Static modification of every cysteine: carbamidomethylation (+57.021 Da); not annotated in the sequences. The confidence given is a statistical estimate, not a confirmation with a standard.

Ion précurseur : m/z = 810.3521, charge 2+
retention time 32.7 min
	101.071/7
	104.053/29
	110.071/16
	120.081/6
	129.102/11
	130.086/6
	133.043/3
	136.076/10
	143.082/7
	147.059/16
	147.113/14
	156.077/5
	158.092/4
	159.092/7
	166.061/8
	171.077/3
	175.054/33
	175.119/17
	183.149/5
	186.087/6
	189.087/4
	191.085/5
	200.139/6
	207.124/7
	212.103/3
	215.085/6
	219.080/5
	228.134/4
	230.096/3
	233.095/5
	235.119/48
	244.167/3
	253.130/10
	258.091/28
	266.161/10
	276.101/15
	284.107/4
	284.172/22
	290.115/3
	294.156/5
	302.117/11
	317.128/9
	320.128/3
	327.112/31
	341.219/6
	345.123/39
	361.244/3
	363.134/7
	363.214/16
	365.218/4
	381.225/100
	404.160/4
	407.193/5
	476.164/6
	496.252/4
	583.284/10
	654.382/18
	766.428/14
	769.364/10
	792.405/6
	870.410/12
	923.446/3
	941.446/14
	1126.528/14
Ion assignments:
147.113  y1 +K
284.172  y2 +H
381.225  y3 +P
496.252  y4 +D
583.284  y5 +S
769.364  y6 +W
870.410  y7 +T
941.446  y8 +A
1126.528  y10 +GQ
175.054  b1 +(+43.01)-M
276.101  b2 +T
363.134  b3 +S
129.102  y1-H2O
130.086  y1-NH3
266.161  y2-H2O
363.214  y3-H2O
923.446  y8-H2O
258.091  b2-H2O
345.123  b3-H2O
476.164  b4-H2O
147.059  a1
158.092  int(GQ-CO)
171.077  int(TS-H2O)
186.087  int(GQ)
189.087  int(TS)
191.085  int(SM-CO)
207.124  int(PH-CO)
219.080  int(SM)
235.119  int(PH)
302.117  int(TSM-H2O)
317.128  int(MGQ)
320.128  int(TSM)
404.160  int(SMGQ)
101.071  immonium Q
104.053  immonium M
110.071  immonium H
159.092  immonium W
Proposed sequence: (+43.01)-MTSMGQATWSDPHK
Certainty: secure, 99%
Mods: carbamylation on the N-terminus; Theoretical neutral mass: 1618.6868 Da; Mass error: +1.7 ppm; Intensity explained: 73%; Bond coverage: 12 of 13; Protein match: L-xylulose reductase (DCXR, Q7Z4W1); Stretches of unproven order: G5-Q6

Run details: Taxon: Homo sapiens. Experimental condition: clinical group: histologically normal; time: adult; material: monocytes; extract: basic reversed-phase peptide fractionation; method: basic reversed-phase fractionation, LTQ Orbitrap Velos; fraction: 03. The experiment used HCD for fragmentation.